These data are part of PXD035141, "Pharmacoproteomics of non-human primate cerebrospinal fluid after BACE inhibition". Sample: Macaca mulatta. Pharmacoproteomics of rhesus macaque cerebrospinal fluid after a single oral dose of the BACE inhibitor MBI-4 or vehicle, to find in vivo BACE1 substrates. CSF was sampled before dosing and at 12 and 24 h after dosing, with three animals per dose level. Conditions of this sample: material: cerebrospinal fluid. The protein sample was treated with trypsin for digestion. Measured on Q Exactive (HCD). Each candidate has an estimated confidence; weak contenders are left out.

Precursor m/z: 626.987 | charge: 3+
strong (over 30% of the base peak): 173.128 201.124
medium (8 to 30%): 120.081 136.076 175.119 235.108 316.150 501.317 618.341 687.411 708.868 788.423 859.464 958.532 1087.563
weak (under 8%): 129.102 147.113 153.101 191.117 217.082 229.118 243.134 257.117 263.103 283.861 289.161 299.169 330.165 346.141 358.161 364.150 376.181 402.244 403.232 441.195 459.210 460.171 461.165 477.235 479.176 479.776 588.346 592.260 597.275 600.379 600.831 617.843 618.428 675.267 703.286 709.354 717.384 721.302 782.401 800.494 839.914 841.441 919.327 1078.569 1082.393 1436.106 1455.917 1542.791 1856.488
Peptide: SLDFTDLEVAAEK[Carbamidomethyl]IDR
Match probability: 90%
Chemical formula: C81H131N21O30
Share of listed intensity explained: 69%
Cleavages seen: 12 of 15
Protein's organism: Macaca mulatta
Observed mass: 1877.939 Da
Residues the ladder does not order: S1-L2, T5-D6, I14-D15
Fragment matches: 120.081 is immonium F; 173.128 is a_2; 175.119 is y_1; 201.124 is b_2; 217.082 is internal-TD; 229.118 is internal-LD; 235.108 is internal-DF-28; 243.134 is internal-LE; 263.103 is internal-DF; 316.150 is b_3; 330.165 is internal-TDL; 346.141 is internal-DFT-18; 358.161 is internal-DLE; 364.150 is internal-DFT; 403.232 is y_3; 459.210 is internal-TDLE; 477.235 is internal-LDFT; 479.176 is internal-DFTD; 479.776 is y_8^2; 588.346 is y_4; 600.831 is y_10^2; 708.868 is y_12^2; 717.384 is y_5; 782.401 is y_13^2; 788.423 is y_6; 839.914 is y_14^2; 841.441 is y_7-18; 859.464 is y_7; 958.532 is y_8; 1087.563 is y_9